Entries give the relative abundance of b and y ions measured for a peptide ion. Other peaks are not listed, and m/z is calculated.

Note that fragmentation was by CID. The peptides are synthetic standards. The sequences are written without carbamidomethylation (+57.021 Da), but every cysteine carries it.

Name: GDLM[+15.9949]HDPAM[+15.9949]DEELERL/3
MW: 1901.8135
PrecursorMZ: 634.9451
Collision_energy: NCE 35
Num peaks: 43
209.126 1 y3 2+
265.668 1 y4 2+
286.140 4 b3
288.203 24 y2
330.190 1 y5 2+
343.134 1 b6 2+
391.661 2 b7 2+
417.246 58 y3
427.179 24 b8 2+
433.175 4 b4
452.225 7 y7 2+
500.697 62 b9 2+
525.742 52 y8 2+
530.330 89 y4
561.261 7 y9 2+
570.234 14 b5
609.787 61 y10 2+
622.732 58 b11 2+
659.372 100 y5
667.301 8 y11 2+
685.261 42 b6
687.253 84 b12 2+
735.830 17 y12 2+
743.795 48 b13 2+
782.314 3 b7
788.415 30 y6
808.316 22 b14 2+
809.348 16 y13 2+
853.351 46 b8
865.890 8 y14 2+
886.367 59 b15 2+
903.442 68 y7
923.403 1 y15 2+
1000.386 15 b9
1050.477 16 y8
1115.413 6 b10
1121.514 1 y9
1218.567 1 y10
1244.456 3 b11
1333.594 1 y11
1373.498 1 b12
1470.653 1 y12
1615.625 1 b14

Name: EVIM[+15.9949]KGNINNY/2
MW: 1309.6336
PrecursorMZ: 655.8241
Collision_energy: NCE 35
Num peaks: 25
182.081 1 y1
229.118 22 b2
296.124 31 y2
309.170 1 b5 2+
342.202 8 b3
410.167 53 y3
451.244 12 b8 2+
485.227 25 y8 2+
489.238 15 b4
508.266 4 b9 2+
523.251 15 y4
541.769 100 y9 2+
565.287 40 b10 2+
591.303 3 y10 2+
617.333 7 b5
674.354 7 b6
694.315 14 y6
788.397 25 b7
822.410 26 y7
901.481 50 b8
969.446 37 y8
1015.524 22 b9
1082.530 14 y9
1129.567 2 b10
1181.598 1 y10

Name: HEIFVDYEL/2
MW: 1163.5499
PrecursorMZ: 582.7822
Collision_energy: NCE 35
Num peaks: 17
261.145 7 y2
264.134 1 b4 2+
267.109 1 b2
371.182 1 b6 2+
380.193 5 b3
424.208 11 y3
452.714 31 b7 2+
517.235 100 b8 2+
527.261 7 b4
539.235 17 y4
626.330 34 b5
638.303 3 y5
741.357 27 b6
785.372 3 y6
898.456 1 y7
904.420 39 b7
1033.463 49 b8